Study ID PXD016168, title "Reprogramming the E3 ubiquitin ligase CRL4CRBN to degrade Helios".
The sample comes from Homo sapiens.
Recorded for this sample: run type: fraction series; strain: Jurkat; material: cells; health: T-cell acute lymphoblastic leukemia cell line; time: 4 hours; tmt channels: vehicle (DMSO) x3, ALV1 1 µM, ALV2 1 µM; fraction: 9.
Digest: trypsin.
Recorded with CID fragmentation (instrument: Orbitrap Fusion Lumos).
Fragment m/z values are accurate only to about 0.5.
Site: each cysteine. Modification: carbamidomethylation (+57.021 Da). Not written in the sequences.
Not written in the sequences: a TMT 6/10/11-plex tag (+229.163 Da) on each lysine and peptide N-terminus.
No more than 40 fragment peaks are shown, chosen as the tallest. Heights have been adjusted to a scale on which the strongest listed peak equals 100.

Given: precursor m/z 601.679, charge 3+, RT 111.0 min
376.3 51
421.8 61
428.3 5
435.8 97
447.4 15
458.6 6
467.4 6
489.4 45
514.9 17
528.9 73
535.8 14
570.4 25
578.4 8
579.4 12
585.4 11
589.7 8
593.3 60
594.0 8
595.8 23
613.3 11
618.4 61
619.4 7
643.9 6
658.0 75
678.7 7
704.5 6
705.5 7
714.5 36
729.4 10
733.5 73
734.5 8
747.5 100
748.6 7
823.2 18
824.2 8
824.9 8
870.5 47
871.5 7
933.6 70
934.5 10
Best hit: IVQYHWEELK [confident]
Modified residues: only the fixed ones; Chemical formula: C80[13C]8H133N17[15N]2O21; Theoretical neutral mass: 1802.0133 Da; Intensity explained: 80%; Backbone bonds with an ion: 7 of 9; Protein match: Dyslexia-associated protein KIAA0319-like protein (KIAA0319L, Q8IZA0); Species: Homo sapiens
Interpreted peaks: y4 at 747.5 | b5 2+ at 435.8 | b8 2+ at 658.0 | b6 2+ at 528.9 | b4 at 733.5 | y5 at 933.6 | y3 at 618.4 | b7 2+ at 593.3 | y1 at 376.3 | b5 at 870.5 | y2 at 489.4 | b9 2+ at 714.5 | b3 at 570.4 | precursor-H2O 3+ at 595.8 | y6 2+ at 535.8 | y5 iso1 at 934.5 | y4-H2O at 729.4 | b4 iso1 at 734.5 | y3 iso1 at 619.4 | y4 iso1 at 748.6 | b5 iso1 at 871.5 | y5 2+ at 467.4